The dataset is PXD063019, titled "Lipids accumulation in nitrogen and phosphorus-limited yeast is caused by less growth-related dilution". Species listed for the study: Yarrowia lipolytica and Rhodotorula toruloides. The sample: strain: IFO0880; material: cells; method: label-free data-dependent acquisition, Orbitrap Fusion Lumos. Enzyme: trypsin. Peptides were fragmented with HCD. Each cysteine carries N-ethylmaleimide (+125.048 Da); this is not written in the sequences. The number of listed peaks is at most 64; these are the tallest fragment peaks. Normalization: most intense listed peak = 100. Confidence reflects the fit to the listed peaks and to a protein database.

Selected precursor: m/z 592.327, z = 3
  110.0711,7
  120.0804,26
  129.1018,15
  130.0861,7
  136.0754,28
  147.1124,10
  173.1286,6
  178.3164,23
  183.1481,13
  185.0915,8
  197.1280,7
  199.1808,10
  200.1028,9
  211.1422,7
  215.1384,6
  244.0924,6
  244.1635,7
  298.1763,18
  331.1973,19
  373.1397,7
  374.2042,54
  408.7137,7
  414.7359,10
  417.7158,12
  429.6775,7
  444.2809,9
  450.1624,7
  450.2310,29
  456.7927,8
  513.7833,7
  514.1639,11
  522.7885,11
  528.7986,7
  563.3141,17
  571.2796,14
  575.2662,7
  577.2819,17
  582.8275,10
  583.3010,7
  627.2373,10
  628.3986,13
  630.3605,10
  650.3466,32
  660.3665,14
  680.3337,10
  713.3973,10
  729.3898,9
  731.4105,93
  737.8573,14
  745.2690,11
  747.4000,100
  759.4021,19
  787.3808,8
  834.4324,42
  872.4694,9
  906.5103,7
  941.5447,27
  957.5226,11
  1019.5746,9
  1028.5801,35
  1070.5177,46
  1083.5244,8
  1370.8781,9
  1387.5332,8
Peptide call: KPTVSFAPLSPSLTSSR (prob. 99%)
Chemical formula: C79H131N21O25 | Share of listed intensity explained: 56% | Measured neutral mass: 1773.959 Da | Order taken from the database: K1-F6, T14-R17
Fragment annotation:
120.0804 immonium F
183.1481 internal PL-CO
185.0915 internal SP
197.1280 internal LT-H2O
211.1422 internal PL
215.1384 internal LT
298.1763 internal PTV
374.2042 y7^2
408.7137 y8-H2O^2
414.7359 b8^2
417.7158 y8^2
450.2310 y4
513.7833 y10-H2O^2
522.7885 y10^2
563.3141 y5
650.3466 y6
660.3665 b6
713.3973 b7-H2O
729.3898 y7-H2O
731.4105 b7
747.4000 y7
834.4324 y8
941.5447 b9
1028.5801 b10